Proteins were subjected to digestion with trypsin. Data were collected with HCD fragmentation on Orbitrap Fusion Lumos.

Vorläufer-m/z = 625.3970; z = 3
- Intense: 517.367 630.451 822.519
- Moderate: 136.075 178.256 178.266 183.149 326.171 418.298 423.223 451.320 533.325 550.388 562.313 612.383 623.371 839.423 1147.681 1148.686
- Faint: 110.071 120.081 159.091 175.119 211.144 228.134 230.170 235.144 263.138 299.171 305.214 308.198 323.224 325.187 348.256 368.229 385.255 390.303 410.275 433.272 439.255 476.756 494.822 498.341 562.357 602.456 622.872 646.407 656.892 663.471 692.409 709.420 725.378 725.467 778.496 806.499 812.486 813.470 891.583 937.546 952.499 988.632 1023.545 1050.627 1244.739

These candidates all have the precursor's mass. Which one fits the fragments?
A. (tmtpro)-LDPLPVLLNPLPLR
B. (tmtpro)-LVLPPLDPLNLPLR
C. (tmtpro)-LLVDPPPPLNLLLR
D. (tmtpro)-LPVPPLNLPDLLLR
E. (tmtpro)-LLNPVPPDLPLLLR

Option B. How many b and y ions match? 6 for A, 14 for B, 5 for C, 2 for D and 2 for E.

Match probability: 0.99
Peaks accounted for: [(175.12, "y1"), (183.15, "int. LP-CO"), (211.14, "int. LP"), (228.13, "int. LN"), (305.21, "whole tag"), (308.20, "int. LPP"), (325.19, "int. PLN"), (326.17, "int. PLD"), (368.23, "y3-NH3"), (385.26, "y3"), (390.30, "a1"), (418.30, "b1"), (423.22, "int. PPLD"), (439.26, "int. LDPL"), (498.34, "y4"), (517.37, "b2"), (602.46, "a3"), (612.38, "y5"), (622.87, "y11 2+"), (623.37, "y11 2+ 13C"), (630.45, "b3"), (725.47, "y6"), (822.52, "y7"), (937.55, "y8"), (1050.63, "y9"), (1147.68, "y10"), (1148.69, "y10 13C"), (1244.74, "y11")]